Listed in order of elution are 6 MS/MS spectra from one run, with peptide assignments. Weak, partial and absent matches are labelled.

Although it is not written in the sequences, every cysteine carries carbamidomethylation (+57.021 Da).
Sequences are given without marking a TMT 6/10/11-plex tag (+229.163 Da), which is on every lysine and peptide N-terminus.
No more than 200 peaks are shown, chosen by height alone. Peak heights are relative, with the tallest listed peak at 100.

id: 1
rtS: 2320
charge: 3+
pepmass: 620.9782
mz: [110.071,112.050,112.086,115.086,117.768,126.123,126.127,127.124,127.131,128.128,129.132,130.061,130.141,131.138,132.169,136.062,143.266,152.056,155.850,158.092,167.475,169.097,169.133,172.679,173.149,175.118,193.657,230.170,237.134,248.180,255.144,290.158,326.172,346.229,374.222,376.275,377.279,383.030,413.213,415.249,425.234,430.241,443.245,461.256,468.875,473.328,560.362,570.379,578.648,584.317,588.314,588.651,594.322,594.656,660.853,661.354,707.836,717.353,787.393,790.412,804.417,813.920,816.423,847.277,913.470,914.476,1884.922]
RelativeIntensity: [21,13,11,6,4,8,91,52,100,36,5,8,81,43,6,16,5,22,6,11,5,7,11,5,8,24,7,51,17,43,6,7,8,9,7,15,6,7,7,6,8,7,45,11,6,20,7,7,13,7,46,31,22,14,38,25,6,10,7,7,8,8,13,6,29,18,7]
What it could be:
1. GSS[Phospho]PGPRPVEGTPASR | high, 99%
Chemical formula: C72[13C]4H127N23[15N]O28P; Bond coverage: 8 of 15; Source protein: Chromatin assembly factor 1 subunit B (CHAF1B, Q13112); Residues: 408-423; Taxon: Homo sapiens
Annotation: 112.086 imm. R-NH3, 126.123 reporter, 126.127 reporter, 127.124 reporter, 127.131 reporter, 128.128 reporter, 129.132 reporter, 130.141 reporter, 131.138 reporter, 158.092 y1-NH3, 175.118 y1, 230.170 whole tag, 326.172 PVE internal, 346.229 a2, 374.222 b2, 413.213 y4-NH3, 430.241 y4, 443.245 b3-H3PO4, 588.314 y6, 660.853 y13++, 661.354 y13++ isotope, 707.836 b12-NH3++, 717.353 y7, 816.423 y8, 913.470 y9, 914.476 y9 isotope

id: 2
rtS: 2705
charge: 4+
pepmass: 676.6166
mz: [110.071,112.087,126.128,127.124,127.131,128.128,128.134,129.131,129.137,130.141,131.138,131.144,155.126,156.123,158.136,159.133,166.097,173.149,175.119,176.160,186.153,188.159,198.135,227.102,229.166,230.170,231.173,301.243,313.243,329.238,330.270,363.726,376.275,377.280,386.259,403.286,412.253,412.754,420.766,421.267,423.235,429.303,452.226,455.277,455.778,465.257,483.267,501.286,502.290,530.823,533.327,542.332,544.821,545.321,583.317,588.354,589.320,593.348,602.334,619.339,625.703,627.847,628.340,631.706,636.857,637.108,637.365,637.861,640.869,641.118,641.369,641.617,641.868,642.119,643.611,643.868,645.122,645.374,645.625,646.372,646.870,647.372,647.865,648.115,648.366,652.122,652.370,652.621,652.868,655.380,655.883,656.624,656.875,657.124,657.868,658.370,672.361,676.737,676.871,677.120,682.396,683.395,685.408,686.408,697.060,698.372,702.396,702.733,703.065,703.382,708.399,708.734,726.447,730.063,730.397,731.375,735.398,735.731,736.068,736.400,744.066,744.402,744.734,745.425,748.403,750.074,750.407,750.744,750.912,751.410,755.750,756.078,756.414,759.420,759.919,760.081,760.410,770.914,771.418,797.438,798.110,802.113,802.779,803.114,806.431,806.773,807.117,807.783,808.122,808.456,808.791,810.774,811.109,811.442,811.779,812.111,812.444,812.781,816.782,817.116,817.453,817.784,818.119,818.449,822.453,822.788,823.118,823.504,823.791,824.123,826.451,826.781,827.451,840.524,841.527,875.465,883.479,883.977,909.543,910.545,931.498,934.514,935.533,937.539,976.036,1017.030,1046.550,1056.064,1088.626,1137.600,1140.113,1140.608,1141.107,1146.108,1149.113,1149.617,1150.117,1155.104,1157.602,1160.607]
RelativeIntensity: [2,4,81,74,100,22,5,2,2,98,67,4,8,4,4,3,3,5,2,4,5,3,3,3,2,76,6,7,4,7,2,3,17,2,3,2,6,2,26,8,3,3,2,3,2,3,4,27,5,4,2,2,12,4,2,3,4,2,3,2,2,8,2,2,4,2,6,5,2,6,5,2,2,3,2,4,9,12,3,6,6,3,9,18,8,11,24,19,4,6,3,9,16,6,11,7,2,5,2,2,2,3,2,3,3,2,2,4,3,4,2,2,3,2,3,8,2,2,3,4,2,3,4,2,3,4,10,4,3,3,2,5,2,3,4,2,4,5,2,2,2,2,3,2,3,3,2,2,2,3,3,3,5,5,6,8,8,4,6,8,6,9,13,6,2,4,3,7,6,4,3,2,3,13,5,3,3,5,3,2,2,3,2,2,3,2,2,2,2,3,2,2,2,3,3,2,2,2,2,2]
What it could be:
1. VGDTEKPEPERS[Phospho]PPNRK | high, 99%
Chemical formula: C105[13C]12H195N29[15N]3O38P; Bond coverage: 11 of 16; Source protein: Splicing factor C9orf78 (C9orf78, Q9NZ63); Residues: 250-266; Taxon: Homo sapiens
Annotation: 112.087 imm. R-NH3, 126.128 reporter, 127.124 reporter, 127.131 reporter, 128.128 reporter, 128.134 reporter, 129.131 reporter, 129.137 reporter, 130.141 reporter, 131.138 reporter, 131.144 reporter, 230.170 whole tag, 231.173 whole tag isotope, 301.243 a1, 329.238 b1, 363.726 y4-NH3++, 376.275 y1, 377.280 y1 isotope, 386.259 b2, 412.253 y5-NH3++, 412.754 y5-NH3++ isotope, 420.766 y5++, 421.267 y5++ isotope, 455.277 y6-H3PO4++, 455.778 y6-H3PO4++ isotope, 465.257 PPNR internal, 501.286 b3, 502.290 b3 isotope, 533.327 y7-H3PO4++, 544.821 b6++, 545.321 b6++ isotope, 588.354 TEK internal, 593.348 b7++, 602.334 b4, 652.122 precursor-H3PO4++++, 652.370 precursor-H3PO4++++ isotope, 652.621 precursor-H3PO4++++ 2nd isotope, 652.868 precursor-H3PO4++++ 3rd isotope, 657.868 b8++, 658.370 b8++ isotope, 672.361 precursor-NH3++++, 685.408 TEKP internal, 703.382 a5, 726.447 y4-NH3, 731.375 b5, 759.420 y11-H3PO4++, 759.919 y11-H3PO4++ isotope, 770.914 b10++, 771.418 b10++ isotope, 823.504 y5-NH3, 840.524 y5, 841.527 y5 isotope, 883.479 b12-H3PO4++, 883.977 b12-H3PO4++ isotope, 909.543 y6-H3PO4, 910.545 y6-H3PO4 isotope, 1088.626 b6

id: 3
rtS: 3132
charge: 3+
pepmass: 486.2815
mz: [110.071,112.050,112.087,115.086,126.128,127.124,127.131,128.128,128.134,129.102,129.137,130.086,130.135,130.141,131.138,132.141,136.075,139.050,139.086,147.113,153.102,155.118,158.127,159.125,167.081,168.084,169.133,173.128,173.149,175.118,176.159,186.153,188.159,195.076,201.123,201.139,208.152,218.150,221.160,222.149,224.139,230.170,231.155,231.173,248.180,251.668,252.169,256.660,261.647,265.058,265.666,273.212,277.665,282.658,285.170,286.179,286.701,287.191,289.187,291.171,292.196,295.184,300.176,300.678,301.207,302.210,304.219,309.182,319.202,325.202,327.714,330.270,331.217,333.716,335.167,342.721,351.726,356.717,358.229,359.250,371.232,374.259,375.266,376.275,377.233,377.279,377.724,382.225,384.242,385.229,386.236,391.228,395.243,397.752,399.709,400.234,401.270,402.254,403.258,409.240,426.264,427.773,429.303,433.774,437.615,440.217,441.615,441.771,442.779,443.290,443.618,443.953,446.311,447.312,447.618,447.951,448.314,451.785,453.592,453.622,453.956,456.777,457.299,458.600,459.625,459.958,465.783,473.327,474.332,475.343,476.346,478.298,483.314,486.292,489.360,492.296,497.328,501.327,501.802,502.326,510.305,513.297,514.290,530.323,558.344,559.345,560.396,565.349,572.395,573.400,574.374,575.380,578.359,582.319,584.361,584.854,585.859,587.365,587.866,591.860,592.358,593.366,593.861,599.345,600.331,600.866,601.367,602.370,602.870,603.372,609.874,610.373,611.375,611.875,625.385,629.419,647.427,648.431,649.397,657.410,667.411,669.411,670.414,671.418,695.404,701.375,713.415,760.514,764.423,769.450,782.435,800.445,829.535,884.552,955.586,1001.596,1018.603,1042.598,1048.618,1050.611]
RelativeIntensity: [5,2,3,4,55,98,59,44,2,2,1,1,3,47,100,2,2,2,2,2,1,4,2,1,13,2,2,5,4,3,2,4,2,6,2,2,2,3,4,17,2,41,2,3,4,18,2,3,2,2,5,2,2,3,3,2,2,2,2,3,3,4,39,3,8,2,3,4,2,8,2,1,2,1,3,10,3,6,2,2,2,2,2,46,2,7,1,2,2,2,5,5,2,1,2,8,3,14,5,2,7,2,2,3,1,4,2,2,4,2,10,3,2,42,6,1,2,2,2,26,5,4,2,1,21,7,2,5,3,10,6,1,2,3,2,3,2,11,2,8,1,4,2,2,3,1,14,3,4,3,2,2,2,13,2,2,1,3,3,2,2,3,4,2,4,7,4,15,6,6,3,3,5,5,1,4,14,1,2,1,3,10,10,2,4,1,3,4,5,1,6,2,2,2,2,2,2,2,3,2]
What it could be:
1. GRSS[Phospho]LSLAK | fairly high, 95%
2. GRS[Phospho]SLSLAK | very low, 5%
These differ only in where the modification sits.
Chemical formula: C54[13C]8H112N15[15N]2O20P; Bond coverage: 8 of 8; Source protein: Rho guanine nucleotide exchange factor 2 (ARHGEF2, Q92974); Residues: 140-148; Taxon: Homo sapiens
Annotation (top candidate): 112.087 imm. R-NH3, 126.128 reporter, 127.124 reporter, 127.131 reporter, 128.128 reporter, 128.134 reporter, 129.137 reporter, 130.135 reporter, 130.141 reporter, 131.138 reporter, 132.141 reporter isotope, 222.149 b2++, 230.170 whole tag, 231.173 whole tag isotope, 256.660 b3-H2O++, 265.666 b3++, 287.191 b1, 300.176 b4-H3PO4++, 300.678 b4-H3PO4++ isotope, 356.717 b5-H3PO4++, 359.250 y1-NH3, 376.275 y1, 377.279 y1 isotope, 400.234 b6-H3PO4++, 426.264 b2-NH3, 429.303 y2-H2O, 440.217 b6-H2O++, 443.290 b2, 447.312 y2, 448.314 y2 isotope, 453.622 precursor-H3PO4+++, 453.956 precursor-H3PO4+++ isotope, 456.777 b7-H3PO4++, 492.296 b8-H3PO4++, 513.297 b3-NH3, 530.323 b3, 560.396 y3, 599.345 b4-H3PO4, 629.419 y4-H2O, 647.427 y4, 648.431 y4 isotope, 760.514 y5, 829.535 y6-H3PO4

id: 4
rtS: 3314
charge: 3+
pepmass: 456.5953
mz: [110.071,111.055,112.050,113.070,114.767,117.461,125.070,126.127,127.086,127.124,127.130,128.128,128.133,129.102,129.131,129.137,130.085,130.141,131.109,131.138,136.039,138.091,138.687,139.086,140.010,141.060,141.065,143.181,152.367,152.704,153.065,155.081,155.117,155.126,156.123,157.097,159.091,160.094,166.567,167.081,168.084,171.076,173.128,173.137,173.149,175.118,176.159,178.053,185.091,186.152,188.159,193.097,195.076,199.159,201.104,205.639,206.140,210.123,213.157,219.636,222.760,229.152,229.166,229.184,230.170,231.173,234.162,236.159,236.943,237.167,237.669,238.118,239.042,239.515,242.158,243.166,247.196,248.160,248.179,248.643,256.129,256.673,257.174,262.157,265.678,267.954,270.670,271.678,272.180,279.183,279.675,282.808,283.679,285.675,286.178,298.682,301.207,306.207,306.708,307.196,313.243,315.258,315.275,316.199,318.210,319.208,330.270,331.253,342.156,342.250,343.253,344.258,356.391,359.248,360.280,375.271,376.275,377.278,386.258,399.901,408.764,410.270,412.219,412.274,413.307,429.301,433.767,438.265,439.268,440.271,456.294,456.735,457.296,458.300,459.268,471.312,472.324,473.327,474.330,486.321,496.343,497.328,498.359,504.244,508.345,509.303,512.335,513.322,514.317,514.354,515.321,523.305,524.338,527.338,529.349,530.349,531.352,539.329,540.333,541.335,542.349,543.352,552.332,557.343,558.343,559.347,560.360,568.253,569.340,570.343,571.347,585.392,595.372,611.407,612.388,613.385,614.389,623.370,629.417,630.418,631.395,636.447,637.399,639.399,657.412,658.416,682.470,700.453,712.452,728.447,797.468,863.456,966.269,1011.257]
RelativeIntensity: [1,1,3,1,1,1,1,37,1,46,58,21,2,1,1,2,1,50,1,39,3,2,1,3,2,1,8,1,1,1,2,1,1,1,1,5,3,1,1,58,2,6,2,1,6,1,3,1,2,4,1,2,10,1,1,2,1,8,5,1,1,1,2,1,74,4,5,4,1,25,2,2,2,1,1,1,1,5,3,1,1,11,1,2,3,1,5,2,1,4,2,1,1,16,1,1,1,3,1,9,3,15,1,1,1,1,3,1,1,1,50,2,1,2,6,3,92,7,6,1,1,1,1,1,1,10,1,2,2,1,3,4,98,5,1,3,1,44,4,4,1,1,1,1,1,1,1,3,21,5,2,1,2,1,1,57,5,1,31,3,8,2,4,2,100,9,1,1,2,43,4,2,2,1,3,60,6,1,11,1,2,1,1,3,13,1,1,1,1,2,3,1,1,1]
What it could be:
1. LNTVAS[Phospho]PK | high, 99%
Chemical formula: C52[13C]8H105N12[15N]2O19P; Bond coverage: 6 of 7; Source protein: Msx2-interacting protein (SPEN, Q96T58); Residues: 1057-1064; Taxon: Homo sapiens
Annotation: 126.127 reporter, 127.124 reporter, 127.130 reporter, 128.128 reporter, 128.133 reporter, 129.131 reporter, 129.137 reporter, 130.141 reporter, 131.138 reporter, 230.170 whole tag, 231.173 whole tag isotope, 237.167 y2++, 237.669 y2++ isotope, 239.042 AS[Phospho] internal, 271.678 y3-H3PO4++, 272.180 y3-H3PO4++ isotope, 307.196 y4-H3PO4++, 315.258 a1, 343.253 b1, 344.258 b1 isotope, 359.248 y1-NH3, 376.275 y1, 377.278 y1 isotope, 429.301 a2, 473.327 y2, 474.330 y2 isotope, 530.349 a3, 531.352 a3 isotope, 540.333 b3-H2O, 541.335 b3-H2O isotope, 542.349 y3-H3PO4, 543.352 y3-H3PO4 isotope, 558.343 b3, 559.347 b3 isotope, 613.385 y4-H3PO4, 614.389 y4-H3PO4 isotope, 629.417 a4, 630.418 a4 isotope, 639.399 b4-H2O, 657.412 b4, 658.416 b4 isotope, 700.453 a5, 712.452 y5-H3PO4, 728.447 b5, 797.468 b6-H3PO4

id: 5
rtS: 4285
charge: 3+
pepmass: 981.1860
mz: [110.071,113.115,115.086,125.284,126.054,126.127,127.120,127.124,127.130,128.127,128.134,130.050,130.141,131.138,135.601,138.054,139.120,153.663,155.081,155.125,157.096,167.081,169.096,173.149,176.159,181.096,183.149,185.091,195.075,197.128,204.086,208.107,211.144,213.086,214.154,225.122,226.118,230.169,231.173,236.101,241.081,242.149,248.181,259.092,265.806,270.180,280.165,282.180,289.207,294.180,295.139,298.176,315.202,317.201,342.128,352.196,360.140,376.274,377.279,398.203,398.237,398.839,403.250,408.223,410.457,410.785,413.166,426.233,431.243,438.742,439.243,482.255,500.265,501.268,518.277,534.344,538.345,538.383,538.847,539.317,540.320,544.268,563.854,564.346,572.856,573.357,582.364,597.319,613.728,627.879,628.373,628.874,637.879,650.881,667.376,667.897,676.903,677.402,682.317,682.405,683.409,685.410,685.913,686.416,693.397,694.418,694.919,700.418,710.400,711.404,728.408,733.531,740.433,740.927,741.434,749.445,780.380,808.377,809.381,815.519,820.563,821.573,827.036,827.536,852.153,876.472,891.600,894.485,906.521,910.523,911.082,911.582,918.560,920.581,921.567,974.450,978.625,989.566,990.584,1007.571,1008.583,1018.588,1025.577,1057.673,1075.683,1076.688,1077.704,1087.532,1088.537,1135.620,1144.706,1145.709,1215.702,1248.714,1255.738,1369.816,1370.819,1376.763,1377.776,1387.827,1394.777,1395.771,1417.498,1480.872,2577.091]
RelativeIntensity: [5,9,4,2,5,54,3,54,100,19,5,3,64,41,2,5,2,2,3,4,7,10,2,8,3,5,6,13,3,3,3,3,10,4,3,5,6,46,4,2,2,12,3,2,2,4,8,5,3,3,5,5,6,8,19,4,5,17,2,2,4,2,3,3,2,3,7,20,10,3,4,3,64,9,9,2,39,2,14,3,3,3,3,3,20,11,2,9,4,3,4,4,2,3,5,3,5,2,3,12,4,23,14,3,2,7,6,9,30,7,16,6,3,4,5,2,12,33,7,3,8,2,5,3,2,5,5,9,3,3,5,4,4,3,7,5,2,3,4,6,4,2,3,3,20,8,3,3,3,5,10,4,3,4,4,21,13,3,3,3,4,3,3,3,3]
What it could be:
1. SNS[Phospho]PLPSIQLQPQS[Phospho]PSASKK | fairly high, 95%
Chemical formula: C114[13C]12H214N29[15N]3O43P2; Bond coverage: 9 of 19; Source protein: Protocadherin-1 (PCDH1, Q08174); Residues: 971-990; Taxon: Homo sapiens
Annotation: 126.127 reporter, 127.120 reporter, 127.124 reporter, 127.130 reporter, 128.127 reporter, 128.134 reporter, 130.141 reporter, 131.138 reporter, 157.096 PS-CO internal, 167.081 PS-H2O internal, 183.149 PL-CO internal, 185.091 PS internal, 211.144 PL internal, 214.154 IQ-CO internal, 226.118 QP internal, 230.169 whole tag, 231.173 whole tag isotope, 242.149 IQ internal, 280.165 LPS-H2O internal, 289.207 a1, 298.176 LPS internal, 317.201 b1, 376.274 y1, 377.279 y1 isotope, 403.250 a2, 410.785 y3++, 426.233 PSIQ internal, 431.243 b2, 500.265 b3-H3PO4, 501.268 b3-H3PO4 isotope, 538.345 y6++, 538.847 y6++ isotope, 539.317 PSIQL internal, 572.856 y7-H3PO4++, 573.357 y7-H3PO4++ isotope, 597.319 b4-H3PO4, 667.376 PSIQLQ internal, 685.410 y9-H3PO4++, 685.913 y9-H3PO4++ isotope, 686.416 y9-H3PO4++ 2nd isotope, 700.418 PSASK internal, 710.400 b5-H3PO4, 711.404 b5-H3PO4 isotope, 733.531 y2, 749.445 y10-H3PO4++, 780.380 a5, 808.377 b5, 809.381 b5 isotope, 820.563 y3, 821.573 y3 isotope, 891.600 y4, 894.485 b7-H3PO4, 974.450 b7-H2O, 978.625 y5, 1007.571 b8-H3PO4, 1008.583 b8-H3PO4 isotope, 1018.588 y15-H3PO4++, 1057.673 y6-H2O, 1075.683 y6, 1076.688 y6 isotope, 1087.532 b8-H2O, 1088.537 b8-H2O isotope, 1135.620 b9-H3PO4, 1144.706 y7-H3PO4, 1145.709 y7-H3PO4 isotope, 1248.714 b10-H3PO4, 1369.816 y9-H3PO4, 1370.819 y9-H3PO4 isotope, 1376.763 b11-H3PO4, 1377.776 b11-H3PO4 isotope

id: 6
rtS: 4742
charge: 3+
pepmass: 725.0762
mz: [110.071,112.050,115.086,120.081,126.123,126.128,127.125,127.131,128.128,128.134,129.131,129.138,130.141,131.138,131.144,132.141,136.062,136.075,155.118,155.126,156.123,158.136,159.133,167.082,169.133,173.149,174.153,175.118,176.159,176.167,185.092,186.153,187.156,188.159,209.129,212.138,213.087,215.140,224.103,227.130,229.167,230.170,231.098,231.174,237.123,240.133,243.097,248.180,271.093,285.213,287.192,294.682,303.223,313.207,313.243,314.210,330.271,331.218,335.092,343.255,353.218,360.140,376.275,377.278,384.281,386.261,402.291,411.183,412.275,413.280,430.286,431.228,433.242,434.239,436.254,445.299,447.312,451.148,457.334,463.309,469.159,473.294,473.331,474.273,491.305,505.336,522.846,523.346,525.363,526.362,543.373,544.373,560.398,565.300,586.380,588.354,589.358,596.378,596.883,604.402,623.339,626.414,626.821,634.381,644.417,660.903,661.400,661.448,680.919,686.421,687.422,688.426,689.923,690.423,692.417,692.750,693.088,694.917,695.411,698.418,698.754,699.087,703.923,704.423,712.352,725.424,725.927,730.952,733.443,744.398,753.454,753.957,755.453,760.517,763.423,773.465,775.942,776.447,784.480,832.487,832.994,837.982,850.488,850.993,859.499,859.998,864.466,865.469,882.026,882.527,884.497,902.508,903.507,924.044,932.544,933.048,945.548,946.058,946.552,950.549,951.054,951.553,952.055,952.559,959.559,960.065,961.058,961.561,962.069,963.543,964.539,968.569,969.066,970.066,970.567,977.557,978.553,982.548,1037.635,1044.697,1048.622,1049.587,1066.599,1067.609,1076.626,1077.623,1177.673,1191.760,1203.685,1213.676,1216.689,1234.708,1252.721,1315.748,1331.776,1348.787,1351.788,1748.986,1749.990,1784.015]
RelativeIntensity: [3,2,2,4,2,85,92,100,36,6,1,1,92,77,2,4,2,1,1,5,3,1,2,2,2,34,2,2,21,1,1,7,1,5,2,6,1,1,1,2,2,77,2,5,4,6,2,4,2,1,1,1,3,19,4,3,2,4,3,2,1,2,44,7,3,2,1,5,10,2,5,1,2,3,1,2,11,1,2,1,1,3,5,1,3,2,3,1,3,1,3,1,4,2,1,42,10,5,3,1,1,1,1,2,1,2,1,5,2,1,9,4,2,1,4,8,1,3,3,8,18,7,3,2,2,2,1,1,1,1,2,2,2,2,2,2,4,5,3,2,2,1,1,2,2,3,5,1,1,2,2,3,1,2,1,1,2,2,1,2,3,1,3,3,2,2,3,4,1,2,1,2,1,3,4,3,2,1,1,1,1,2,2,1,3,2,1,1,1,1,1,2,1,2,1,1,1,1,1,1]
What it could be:
1. T[Phospho]VITEEFKVPDK | low, 60%
2. TVIT[Phospho]EEFKVPDK | very low, 35%
These differ only in where the modification sits.
Source protein: Far upstream element-binding protein 3 (FUBP3, Q96I24); Residues: 76-87; Taxon: Homo sapiens
Annotation (top candidate): 120.081 imm. F, 126.123 reporter, 126.128 reporter, 127.125 reporter, 127.131 reporter, 128.128 reporter, 128.134 reporter, 129.131 reporter, 129.138 reporter, 130.141 reporter, 131.138 reporter, 131.144 reporter, 132.141 reporter isotope, 230.170 whole tag, 231.174 whole tag isotope, 294.682 y3++, 360.140 TEE internal, 376.275 y1, 377.278 y1 isotope, 411.183 b1, 412.275 b2-H3PO4, 413.280 b2-H3PO4 isotope, 473.294 y2-H2O, 474.273 y2-NH3, 491.305 y2, 522.846 y5++, 523.346 y5++ isotope, 525.363 b3-H3PO4, 526.362 b3-H3PO4 isotope, 588.354 y3, 589.358 y3 isotope, 596.378 y6++, 596.883 y6++ isotope, 604.402 FKV internal, 623.339 b3, 660.903 y7++, 661.400 y7++ isotope, 687.422 y4, 688.426 y4 isotope, 692.417 precursor-H3PO4+++, 692.750 precursor-H3PO4+++ isotope, 693.088 precursor-H3PO4+++ 2nd isotope, 694.917 b8-H3PO4++, 733.443 EFKV internal, 755.453 b5-H3PO4, 763.423 EEFK internal, 775.942 y9++, 776.447 y9++ isotope, 832.487 y10++, 832.994 y10++ isotope, 850.488 b11-H3PO4++, 850.993 b11-H3PO4++ isotope, 882.026 y11++, 882.527 y11++ isotope, 884.497 b6-H3PO4, 1191.760 y6

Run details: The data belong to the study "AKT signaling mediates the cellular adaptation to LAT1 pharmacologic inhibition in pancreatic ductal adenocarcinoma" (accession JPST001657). Taxon: Homo sapiens. The study asks how pancreatic cancer cells adapt to pharmacologic inhibition of the amino acid transporter LAT1. MIA PaCa-2 cells were treated with the LAT1 inhibitor JPH203, and a second experiment combined it with the AKT inhibitor MK-2206. Each experiment is one TMT-multiplexed set: the phosphoproteomics set was enriched by IMAC and run as several fractions, and the combination set was run as two runs. Cleaved with trypsin. Which instrument? Q Exactive.